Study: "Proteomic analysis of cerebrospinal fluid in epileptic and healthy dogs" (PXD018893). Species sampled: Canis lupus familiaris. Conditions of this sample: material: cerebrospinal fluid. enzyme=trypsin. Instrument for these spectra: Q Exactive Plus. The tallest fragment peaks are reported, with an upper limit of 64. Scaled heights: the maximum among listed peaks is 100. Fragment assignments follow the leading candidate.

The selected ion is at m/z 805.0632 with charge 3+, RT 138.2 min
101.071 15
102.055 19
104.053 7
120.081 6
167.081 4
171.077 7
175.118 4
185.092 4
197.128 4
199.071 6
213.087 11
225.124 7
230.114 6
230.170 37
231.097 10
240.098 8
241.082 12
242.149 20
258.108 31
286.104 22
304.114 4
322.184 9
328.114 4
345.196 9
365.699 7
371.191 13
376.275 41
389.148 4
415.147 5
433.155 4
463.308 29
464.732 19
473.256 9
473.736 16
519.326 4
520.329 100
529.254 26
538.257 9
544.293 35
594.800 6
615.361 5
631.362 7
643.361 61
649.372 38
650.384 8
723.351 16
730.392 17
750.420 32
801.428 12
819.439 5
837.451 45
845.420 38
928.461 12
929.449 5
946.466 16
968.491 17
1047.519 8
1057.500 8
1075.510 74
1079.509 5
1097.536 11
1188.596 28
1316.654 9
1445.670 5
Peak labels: 520.33 is y3; 1075.51 is b8; 643.36 is b4; 837.45 is y6; 376.28 is y1; 649.37 is y4; 845.42 is b6; 230.17 is tag ion; 544.29 is b3; 750.42 is y5; 258.11 is internal QE; 463.31 is y2; 1188.60 is b9; 286.10 is internal SDT-H2O; 242.15 is internal LQ; 102.06 is immonium E; 730.39 is b5; 968.49 is y7; 946.47 is b7; 101.07 is immonium Q; 371.19 is internal ELQ; 928.46 is b7-H2O; 213.09 is internal TE-H2O; 1097.54 is y8; 231.10 is internal TE; 473.26 is b2; 345.20 is b1; 1316.65 is b10; 1047.52 is a8; 240.10 is internal QE-H2O; 1057.50 is b8-H2O; 104.05 is immonium M; 631.36 is y4-H2O; 230.11 is internal QE-CO; 819.44 is y6-H2O; 929.45 is b7-NH3; 433.16 is internal SDTE; 389.15 is internal QEM; 304.11 is internal SDT
Best candidate: [TMT6plex]-DQAVSDTELQEMSTEGSK[TMT6plex]
Estimated confidence: very high, 99%
Modified residues: a TMT 6/10/11-plex tag on the N-terminus and a TMT 6/10/11-plex tag on K18 | Monoisotopic mass: 2412.1732 Da | Mass error: -2.2 ppm | Intensity explained: 80% | Cleavages seen: 17 of 17 | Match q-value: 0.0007 | Protein's organism: Canis lupus | Precursor neutral mass: 2412.168 Da | Cleavage: one end was not made by the enzyme | Residues whose order the peaks leave open: none